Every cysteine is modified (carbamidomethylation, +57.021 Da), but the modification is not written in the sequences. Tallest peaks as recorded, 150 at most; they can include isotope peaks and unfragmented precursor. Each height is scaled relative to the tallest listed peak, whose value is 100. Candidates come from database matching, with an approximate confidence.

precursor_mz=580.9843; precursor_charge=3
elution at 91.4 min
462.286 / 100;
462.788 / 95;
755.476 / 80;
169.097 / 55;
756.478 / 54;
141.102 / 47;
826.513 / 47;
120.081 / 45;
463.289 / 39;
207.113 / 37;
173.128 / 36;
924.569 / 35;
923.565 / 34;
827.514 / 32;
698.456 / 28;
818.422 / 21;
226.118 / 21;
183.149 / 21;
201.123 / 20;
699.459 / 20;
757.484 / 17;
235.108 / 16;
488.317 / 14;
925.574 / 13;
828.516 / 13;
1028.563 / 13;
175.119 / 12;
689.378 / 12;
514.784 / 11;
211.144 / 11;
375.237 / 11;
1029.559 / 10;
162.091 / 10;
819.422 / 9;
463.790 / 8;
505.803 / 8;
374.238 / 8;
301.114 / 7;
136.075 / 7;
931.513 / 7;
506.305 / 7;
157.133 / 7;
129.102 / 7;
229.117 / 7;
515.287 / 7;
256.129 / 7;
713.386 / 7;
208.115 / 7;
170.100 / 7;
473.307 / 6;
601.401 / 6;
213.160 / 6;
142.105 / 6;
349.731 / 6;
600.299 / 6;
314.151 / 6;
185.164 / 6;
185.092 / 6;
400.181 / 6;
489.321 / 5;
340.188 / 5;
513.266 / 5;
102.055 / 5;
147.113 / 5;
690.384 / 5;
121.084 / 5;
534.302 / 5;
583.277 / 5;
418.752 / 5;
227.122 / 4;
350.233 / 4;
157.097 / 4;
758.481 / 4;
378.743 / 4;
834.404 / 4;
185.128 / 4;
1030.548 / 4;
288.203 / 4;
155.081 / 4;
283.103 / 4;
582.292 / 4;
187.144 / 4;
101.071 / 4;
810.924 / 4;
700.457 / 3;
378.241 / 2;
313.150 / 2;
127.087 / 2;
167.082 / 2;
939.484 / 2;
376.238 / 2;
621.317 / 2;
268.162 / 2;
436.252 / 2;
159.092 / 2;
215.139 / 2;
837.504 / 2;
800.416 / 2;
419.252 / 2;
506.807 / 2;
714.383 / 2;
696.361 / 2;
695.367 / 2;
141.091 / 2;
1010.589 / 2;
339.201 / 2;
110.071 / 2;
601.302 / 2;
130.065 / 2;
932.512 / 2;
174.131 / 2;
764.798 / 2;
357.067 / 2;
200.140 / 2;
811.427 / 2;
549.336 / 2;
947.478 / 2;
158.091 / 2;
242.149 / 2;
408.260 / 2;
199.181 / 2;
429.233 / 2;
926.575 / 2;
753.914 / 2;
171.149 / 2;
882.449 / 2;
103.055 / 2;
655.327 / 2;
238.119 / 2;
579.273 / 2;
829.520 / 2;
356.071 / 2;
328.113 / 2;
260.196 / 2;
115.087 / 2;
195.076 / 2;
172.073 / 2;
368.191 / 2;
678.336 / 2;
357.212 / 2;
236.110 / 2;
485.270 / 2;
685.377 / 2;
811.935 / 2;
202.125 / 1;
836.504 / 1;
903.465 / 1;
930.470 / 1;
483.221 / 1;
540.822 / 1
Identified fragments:
E immonium: 102.055
y1-H2O: 129.102
y1: 147.113
a2: 173.128
a2 isotope: 174.131
b2: 201.123
b2 isotope: 202.125
y2: 260.196
y3-NH3: 357.212
y3: 374.238
b4: 429.233
y4: 473.307
y9++: 514.784
y9++ isotope: 515.287
b6-NH3: 583.277
b6: 600.299
b6 isotope: 601.302
y6: 689.378
y6 isotope: 690.384
b7-H2O: 695.367
b7-NH3: 696.361
b7: 713.386
b7 isotope: 714.383
y7-H2O: 800.416
y7: 818.422
y7 isotope: 819.422
y8: 931.513
y8 isotope: 932.512
y9: 1028.563
y9 isotope: 1029.559
Candidates, best first:
1) TVVEGNIPIESEVNLK	99%
Calculated mass: 1739.9305 Da | Error: +0.3 ppm | Matched intensity: 15% | Bond coverage: 11 of 15 | From protein: Lymphocyte-specific helicase (Hells, Q60848) | Location: 527-542 | Protein's organism: Mus musculus | Observed mass: 1739.931 Da

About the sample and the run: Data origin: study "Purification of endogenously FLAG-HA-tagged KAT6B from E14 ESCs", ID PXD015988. The sample analysed here came from Mus musculus. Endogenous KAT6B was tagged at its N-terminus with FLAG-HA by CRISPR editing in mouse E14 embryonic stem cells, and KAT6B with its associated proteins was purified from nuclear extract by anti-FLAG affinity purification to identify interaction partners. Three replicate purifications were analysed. The proteins were cleaved with trypsin. Acquisition details: instrument Orbitrap Fusion Lumos, fragmentation HCD.